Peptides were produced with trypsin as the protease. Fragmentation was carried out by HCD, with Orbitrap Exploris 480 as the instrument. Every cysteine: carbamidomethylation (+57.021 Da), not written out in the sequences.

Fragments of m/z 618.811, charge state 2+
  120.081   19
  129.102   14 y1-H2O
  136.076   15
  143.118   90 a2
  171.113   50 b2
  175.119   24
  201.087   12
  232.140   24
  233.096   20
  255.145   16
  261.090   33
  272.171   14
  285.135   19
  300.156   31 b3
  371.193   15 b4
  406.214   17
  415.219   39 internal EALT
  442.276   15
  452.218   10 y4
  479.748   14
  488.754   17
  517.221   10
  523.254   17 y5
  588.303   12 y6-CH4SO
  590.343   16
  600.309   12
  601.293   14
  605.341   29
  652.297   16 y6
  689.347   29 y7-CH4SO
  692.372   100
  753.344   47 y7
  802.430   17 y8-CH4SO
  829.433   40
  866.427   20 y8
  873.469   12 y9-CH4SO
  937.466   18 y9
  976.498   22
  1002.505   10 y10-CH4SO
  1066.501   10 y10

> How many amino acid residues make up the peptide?
Residue count: 12.

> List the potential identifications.
1. GIEALTEASM[+15.9949]AK (99%)